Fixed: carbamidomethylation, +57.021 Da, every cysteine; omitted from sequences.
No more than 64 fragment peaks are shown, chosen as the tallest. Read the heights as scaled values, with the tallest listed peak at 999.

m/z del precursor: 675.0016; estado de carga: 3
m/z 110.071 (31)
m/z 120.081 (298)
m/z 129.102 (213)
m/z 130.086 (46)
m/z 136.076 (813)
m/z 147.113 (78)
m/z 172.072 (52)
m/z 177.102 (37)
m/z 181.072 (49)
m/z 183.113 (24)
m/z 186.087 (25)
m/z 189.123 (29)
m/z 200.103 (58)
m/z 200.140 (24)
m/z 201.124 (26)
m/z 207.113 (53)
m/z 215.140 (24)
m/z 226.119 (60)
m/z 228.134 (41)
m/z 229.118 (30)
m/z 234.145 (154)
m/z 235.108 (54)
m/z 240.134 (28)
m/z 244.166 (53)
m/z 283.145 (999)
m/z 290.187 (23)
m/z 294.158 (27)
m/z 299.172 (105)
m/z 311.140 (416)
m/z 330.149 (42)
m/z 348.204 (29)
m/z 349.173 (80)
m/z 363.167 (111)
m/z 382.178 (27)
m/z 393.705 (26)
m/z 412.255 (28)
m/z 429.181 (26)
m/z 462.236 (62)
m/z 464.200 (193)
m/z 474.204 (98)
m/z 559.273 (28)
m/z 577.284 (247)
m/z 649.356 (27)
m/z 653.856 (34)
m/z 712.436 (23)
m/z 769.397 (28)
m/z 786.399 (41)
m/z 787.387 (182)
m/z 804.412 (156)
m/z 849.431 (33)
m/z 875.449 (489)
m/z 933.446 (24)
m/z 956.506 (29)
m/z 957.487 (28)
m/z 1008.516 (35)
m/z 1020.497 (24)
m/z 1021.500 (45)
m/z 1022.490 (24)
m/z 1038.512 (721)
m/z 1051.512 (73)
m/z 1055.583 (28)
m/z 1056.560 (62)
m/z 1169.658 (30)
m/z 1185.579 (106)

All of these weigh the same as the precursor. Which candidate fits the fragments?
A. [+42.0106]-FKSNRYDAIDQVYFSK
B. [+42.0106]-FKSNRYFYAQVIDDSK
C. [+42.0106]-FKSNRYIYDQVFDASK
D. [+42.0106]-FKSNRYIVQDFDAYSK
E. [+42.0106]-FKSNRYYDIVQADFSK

Best fit: B
Ion types: b and y; matched: 3 for A, 9 for B, 3 for C, 3 for D and 4 for E.

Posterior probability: 99%
Identified fragments: 147.113 y(1), 234.145 y(2), 349.173 y(3), 464.200 y(4), 577.284 y(5), 804.412 y(7), 875.449 y(8), 1038.512 y(9), 1185.579 y(10), 129.102 y(1)-H2O, 130.086 y(1)-NH3, 559.273 y(5)-H2O, 786.399 y(7)-H2O, 787.387 y(7)-NH3, 393.705 y(7)-H2O^2, 1020.497 y(9)-H2O, 290.187 a(2), 200.103 internal AQ, 200.140 internal QV-CO, 201.124 internal ID-CO, 207.113 internal YA-CO, 228.134 internal QV, 229.118 internal ID, 235.108 internal YA, 283.145 internal YF-CO, 299.172 internal AQV, 311.140 internal YF, 363.167 internal YAQ, 382.178 internal FYA, 412.255 internal AQVI, 462.236 internal YAQV, 474.204 internal YFY, 120.081 immonium F, 136.076 immonium Y